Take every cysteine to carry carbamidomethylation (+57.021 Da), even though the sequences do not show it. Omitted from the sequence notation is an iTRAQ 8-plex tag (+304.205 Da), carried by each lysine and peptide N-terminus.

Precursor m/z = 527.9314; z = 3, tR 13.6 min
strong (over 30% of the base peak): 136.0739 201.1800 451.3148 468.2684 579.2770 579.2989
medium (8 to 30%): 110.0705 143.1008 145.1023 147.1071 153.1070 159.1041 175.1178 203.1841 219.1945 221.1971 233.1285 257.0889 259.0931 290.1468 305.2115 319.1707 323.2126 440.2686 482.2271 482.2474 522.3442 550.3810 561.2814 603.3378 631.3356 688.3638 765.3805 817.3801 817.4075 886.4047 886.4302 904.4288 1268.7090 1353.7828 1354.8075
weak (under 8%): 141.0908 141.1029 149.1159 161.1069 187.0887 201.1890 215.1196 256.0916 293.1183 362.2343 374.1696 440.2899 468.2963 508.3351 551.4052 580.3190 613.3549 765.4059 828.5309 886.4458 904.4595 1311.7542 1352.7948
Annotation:
175.1178,y1 +R
319.1707,y3 +GS
482.2271,y4 +Y
579.2989,y5 +P
290.1468,y5 2+
765.3805,y7 +SV
468.2684,b1 +Y
631.3356,b2 +Y
688.3638,b3 +G
817.4075,b4 +E
904.4288,b5 +S
561.2814,y5-H2O
886.4302,b5-H2O
603.3378,a2
136.0739,imm(Y)
305.2115,tag ion
First choice: YYGESVPYGSR
Estimated confidence: secure
Mods: only the fixed ones; Chemical formula: C65[13C]7H104N17[15N]O22; Source protein: Lysosomal Pro-X carboxypeptidase (Ahy_B01g053196, A0A445ARC0); Organism: Arachis hypogaea; Measured neutral mass: 1580.772 Da

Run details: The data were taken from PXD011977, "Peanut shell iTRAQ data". Sample organism: Arachis hypogaea. Digestion: trypsin. What were the spectra measured on? TripleTOF 5600.